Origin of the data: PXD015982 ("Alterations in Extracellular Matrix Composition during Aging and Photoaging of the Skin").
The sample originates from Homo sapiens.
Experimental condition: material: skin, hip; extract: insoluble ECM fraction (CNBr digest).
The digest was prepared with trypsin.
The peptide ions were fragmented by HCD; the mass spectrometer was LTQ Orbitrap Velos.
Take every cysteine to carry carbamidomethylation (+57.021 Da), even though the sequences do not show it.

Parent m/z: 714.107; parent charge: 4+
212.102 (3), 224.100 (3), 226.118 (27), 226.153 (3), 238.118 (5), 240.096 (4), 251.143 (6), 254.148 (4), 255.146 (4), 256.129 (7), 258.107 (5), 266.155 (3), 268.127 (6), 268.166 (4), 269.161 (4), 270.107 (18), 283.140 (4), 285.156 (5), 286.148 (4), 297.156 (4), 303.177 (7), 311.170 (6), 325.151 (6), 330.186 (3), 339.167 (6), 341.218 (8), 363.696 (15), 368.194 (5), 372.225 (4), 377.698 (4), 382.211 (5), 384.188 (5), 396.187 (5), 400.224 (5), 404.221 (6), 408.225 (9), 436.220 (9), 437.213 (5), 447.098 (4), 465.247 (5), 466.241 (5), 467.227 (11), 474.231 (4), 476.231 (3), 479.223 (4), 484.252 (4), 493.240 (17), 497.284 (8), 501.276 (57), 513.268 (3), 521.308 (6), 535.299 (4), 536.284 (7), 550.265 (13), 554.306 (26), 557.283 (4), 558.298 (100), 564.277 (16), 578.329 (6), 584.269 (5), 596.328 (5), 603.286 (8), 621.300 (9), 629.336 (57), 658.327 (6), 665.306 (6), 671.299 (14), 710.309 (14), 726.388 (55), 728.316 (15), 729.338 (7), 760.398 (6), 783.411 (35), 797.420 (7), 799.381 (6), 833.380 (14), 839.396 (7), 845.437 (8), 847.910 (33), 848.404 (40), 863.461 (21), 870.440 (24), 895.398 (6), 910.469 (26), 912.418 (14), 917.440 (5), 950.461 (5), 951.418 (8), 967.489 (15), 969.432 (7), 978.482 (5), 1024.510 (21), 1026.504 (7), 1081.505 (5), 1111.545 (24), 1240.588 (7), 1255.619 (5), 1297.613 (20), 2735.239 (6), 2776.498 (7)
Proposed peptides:
- GLTGPIGPP[Oxidation]GPAGAPGDKGESGPSGPAGPTGAR - 0.70
Identified fragments: y3 +GAR at 303.177, y4 +T at 404.221, y5 +P at 501.276, y5(2+) at 251.143, y6 +G at 558.298, y7 +A at 629.336, y8 +P at 726.388, y8(2+) at 363.696, y9 +G at 783.411, y10 +S at 870.440, y11 +P at 967.489, y11(2+) at 484.252, y12 +G at 1024.510, y13 +S at 1111.545, y14 +E at 1240.588, y15 +G at 1297.613, y18(2+) +GDK at 799.381, y19(2+) +P at 847.910, b10 at 863.461, y3-NH3 at 286.148, y11-NH3 at 950.461, y19-NH3(2+) at 839.396, b3-H2O at 254.148, b4-H2O at 311.170, b5-H2O at 408.225, b6-H2O at 521.308, b7-H2O at 578.329, internal GPA at 226.118, internal TGP-H2O at 238.118, internal TGP at 256.129, internal GPP[Oxidation] at 268.127, internal GPI at 268.166, internal PGD at 270.107, internal GPAG at 283.140, internal PAGA at 297.156, internal GPP[Oxidation]G at 325.151, internal P[Oxidation]GPA at 339.167, internal P[Oxidation]GPAG at 396.187, internal PP[Oxidation]GPA at 436.220, internal P[Oxidation]GPAGA at 467.227, internal PP[Oxidation]GPAG at 493.240, internal PGDKGE at 584.269, y19(2+) isotope at 848.404